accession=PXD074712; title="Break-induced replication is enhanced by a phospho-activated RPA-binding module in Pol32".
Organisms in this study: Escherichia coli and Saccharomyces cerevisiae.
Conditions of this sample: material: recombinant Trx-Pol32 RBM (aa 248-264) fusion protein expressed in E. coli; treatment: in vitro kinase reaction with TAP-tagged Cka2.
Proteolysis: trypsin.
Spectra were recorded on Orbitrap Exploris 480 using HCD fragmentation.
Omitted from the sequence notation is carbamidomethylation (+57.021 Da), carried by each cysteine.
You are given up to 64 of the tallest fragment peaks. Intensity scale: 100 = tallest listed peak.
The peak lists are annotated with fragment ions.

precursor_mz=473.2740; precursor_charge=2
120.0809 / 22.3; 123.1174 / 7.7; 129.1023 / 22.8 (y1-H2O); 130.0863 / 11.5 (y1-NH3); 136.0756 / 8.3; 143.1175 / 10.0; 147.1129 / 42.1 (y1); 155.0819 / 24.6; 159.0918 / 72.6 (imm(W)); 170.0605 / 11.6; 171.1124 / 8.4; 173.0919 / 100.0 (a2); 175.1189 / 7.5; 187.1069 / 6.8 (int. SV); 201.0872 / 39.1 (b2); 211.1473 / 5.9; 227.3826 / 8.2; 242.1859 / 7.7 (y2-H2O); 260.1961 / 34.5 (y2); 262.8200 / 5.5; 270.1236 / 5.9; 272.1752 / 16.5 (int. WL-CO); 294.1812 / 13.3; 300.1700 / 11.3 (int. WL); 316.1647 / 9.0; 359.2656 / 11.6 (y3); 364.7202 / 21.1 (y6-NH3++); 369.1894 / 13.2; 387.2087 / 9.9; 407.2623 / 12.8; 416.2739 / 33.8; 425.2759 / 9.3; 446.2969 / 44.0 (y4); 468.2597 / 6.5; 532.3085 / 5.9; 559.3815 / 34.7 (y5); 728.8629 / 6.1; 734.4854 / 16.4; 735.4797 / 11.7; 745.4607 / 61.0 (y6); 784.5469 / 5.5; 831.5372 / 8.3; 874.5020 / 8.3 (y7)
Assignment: AEWLSVLK
Est. probability: 99%
Precursor error: +0.3 ppm; Share of listed intensity explained: 65%; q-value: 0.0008; Protein: UPF0294 protein YafD (yafD, P0A8U4); Position in protein: 57-64; Species: Escherichia coli; Measured neutral mass: 944.533 Da